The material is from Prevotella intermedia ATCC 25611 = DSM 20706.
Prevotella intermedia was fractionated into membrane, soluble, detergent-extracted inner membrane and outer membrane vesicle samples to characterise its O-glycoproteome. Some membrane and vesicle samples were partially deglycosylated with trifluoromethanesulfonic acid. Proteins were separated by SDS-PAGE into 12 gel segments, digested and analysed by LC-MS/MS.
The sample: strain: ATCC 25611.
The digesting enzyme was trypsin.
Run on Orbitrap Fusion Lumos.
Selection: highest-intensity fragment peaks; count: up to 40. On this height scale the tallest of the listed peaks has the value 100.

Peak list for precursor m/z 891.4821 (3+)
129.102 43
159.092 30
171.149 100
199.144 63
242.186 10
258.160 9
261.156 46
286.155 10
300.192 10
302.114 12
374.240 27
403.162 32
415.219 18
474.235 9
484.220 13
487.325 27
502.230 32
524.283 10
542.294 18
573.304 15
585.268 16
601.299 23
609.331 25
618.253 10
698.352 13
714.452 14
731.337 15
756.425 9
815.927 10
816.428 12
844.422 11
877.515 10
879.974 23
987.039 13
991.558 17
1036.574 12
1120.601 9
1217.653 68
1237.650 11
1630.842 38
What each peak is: 129.102: y1-H2O, 159.092: imm. W, 171.149: a2, 199.144: b2, 242.186: int. IK, 258.160: int. WV-CO, 261.156: y3, 286.155: int. WV, 300.192: b3, 302.114: int. DW, 374.240: y4, 403.162: int. TDW, 415.219: b4, 487.325: y5, 502.230: int. VTDW, 573.304: a5, 601.299: b5, 609.331: y11²⁺, 618.253: int. PENYN, 714.452: y7, 731.337: int. PENYNI, 815.927: y15²⁺, 816.428: y15²⁺ iso1, 877.515: y8, 879.974: y16²⁺, 987.039: y18²⁺, 991.558: y9, 1036.574: y19²⁺, 1120.601: y10, 1217.653: y11, 1237.650: y22²⁺, 1630.842: y15
Best hit: VVTDWVTIKPNTTPENYNILIGGK
Chance of being right: 0.99
Mods: none | Calculated mass: 2671.4221 Da | Intensity explained: 89% | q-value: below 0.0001